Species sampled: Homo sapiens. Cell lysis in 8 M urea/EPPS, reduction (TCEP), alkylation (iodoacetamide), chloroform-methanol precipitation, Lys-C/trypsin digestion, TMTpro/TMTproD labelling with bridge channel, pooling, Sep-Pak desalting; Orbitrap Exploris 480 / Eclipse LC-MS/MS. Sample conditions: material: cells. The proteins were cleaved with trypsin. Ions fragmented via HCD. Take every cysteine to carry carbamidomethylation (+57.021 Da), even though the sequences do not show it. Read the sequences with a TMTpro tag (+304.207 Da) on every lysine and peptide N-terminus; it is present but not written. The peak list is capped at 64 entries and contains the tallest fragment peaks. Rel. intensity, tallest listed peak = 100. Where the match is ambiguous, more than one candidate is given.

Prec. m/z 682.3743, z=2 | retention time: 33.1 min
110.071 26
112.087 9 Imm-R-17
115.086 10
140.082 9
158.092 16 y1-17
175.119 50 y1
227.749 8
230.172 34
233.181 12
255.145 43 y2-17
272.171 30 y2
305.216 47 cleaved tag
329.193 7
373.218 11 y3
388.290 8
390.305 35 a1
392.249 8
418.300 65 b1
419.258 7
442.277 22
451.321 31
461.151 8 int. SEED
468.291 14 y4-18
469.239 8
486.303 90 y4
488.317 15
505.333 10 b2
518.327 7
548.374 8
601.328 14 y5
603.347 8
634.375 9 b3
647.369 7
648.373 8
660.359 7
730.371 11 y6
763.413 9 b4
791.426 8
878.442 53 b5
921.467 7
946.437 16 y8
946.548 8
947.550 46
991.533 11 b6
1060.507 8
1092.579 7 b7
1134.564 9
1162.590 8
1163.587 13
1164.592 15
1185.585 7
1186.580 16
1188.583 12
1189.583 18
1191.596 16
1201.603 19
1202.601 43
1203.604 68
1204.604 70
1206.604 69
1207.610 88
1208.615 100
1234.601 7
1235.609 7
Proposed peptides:
1. ISEEDLTPR, probability 0.99
Modified residues: only the fixed ones
Molecular formula: C52[13C]7H99N13[15N]2O21
Precursor mass error: +1.8 ppm
Share of listed intensity explained: 38%
Cleavages seen: 8 of 8
Precursor neutral mass: 1362.734 Da
Stretches of unproven order: none